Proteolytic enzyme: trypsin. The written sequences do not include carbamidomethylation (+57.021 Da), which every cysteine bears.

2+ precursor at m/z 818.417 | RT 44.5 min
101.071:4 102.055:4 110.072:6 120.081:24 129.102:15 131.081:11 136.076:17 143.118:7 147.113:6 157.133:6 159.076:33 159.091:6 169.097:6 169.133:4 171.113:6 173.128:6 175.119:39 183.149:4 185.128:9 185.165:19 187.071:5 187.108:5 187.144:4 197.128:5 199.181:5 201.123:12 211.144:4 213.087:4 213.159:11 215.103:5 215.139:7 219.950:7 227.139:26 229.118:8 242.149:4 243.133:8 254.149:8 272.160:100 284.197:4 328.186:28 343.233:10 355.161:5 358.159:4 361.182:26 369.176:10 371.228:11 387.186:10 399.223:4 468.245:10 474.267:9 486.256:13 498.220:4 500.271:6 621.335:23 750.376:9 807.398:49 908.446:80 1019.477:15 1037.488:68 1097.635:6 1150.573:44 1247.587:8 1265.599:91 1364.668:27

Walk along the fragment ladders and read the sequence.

Precursor neutral mass is 1634.819 Da (m/z 818.417, charge state 2+).

Stepping through the y ions from the C-terminus, beginning from water plus a proton (19.018):
y1 175.119: +156.101 = R
y 361.182: +186.063 = a mass that would fit W, or A + D, or E + G
y 474.267: +113.085 = L/I
y 621.335: +147.068 = F
y 750.376: +129.041 = E
y 807.398: +57.022 = G
y 908.446: +101.048 = T
y 1037.488: +129.042 = E
y 1150.573: +113.085 = L/I
y 1265.599: +115.026 = D
y 1364.668: +99.069 = V
From the last y ion up to MH+: 271.16 = residues left unassigned

Series: b; read from: N-terminus; start: a proton (1.007):
b2 159.076: +158.069 = a mass that would fit A + S, or G + T
b3 272.160: +113.084 = L/I
b4 371.228: +99.068 = V
b5 486.256: +115.028 = D

Combined: [158.069]LVDLETGEFL[186.063]R. These steps give only the mass of each gap. Leu and Ile weigh the same, so both are written L.

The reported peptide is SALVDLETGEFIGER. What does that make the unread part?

The gap of 158.069 is SA, calculated 158.069.
The gap of 186.063 is GE, calculated 186.064.
Whole peptide: calculated 1634.815 Da, measured 1634.819.

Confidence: near certain, 99%
Interpreted peaks: 272.160 (b3), 1265.599 (y11), 908.446 (y8), 1037.488 (y9), 807.398 (y7), 1150.573 (y10), 175.119 (y1), 159.076 (b2), 328.186 (internal LVD), 1364.668 (y12), 361.182 (y3), 120.081 (Imm-F), 621.335 (y5), 185.165 (internal LV-28), 1019.477 (y9-18), 486.256 (b5), 201.123 (internal DL-28), 131.081 (a2), 371.228 (b4), 213.159 (internal LV), 468.245 (b5-18), 343.233 (a4), 474.267 (y4), 750.376 (y6), 185.128 (internal AL), 229.118 (internal DL), 1247.587 (y11-18), 254.149 (b3-18), 243.133 (internal LE), 143.118 (internal IG-28), 215.139 (internal LE-28), 171.113 (internal IG), 157.133 (internal AL-28), 187.108 (internal VD-28), 215.103 (internal VD), 187.071 (internal GE), 284.197 (internal ALV), 102.055 (Imm-E), 358.159 (internal DLE), 399.223 (internal ALVD)